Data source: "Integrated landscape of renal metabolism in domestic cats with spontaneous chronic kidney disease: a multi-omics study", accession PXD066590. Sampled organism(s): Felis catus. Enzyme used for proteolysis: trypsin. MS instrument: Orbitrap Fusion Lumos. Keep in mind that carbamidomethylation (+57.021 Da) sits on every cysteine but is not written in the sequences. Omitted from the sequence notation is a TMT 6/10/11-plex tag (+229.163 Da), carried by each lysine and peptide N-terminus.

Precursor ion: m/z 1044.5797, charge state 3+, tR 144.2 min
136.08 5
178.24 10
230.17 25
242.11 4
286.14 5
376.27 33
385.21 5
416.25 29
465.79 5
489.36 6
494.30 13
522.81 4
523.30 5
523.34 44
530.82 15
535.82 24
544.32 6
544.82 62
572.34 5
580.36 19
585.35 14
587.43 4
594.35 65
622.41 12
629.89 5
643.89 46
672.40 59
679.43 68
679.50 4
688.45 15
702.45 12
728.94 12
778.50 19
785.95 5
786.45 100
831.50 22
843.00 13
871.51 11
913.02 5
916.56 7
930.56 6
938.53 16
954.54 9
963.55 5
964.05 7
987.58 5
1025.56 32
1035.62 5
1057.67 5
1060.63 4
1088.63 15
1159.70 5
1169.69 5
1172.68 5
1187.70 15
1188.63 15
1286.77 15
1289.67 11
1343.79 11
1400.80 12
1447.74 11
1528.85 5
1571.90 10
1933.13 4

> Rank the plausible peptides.
KEDVGTVVGIDLGTTYSCVGVFK (prob. 99%)

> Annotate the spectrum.
y1 376.27, y2 523.34, y3 622.41, y4 679.43, y5 778.50, y6 938.53, y7 1025.56, y8 1188.63, y9 1289.67, y11 1447.74, b1 587.43, b3 831.50, b3++ 416.25, b4 930.56, b4++ 465.79, b5 987.58, b5++ 494.30, b6 1088.63, b6++ 544.82, b7 1187.70, b7++ 594.35, b8 1286.77, b8++ 643.89, b9 1343.79, b9++ 672.40, b10++ 728.94, b11 1571.90, b11++ 786.45, b12++ 843.00, b13++ 871.51, b6-H2O++ 535.82, b7-H2O 1169.69, b7-H2O++ 585.35, b14-H2O++ 913.02, b15-H2O++ 963.55, b15-NH3++ 964.05, a7 1159.70, internal-GID 286.14, internal-VGID 385.21, imm Y 136.08, whole tag 230.17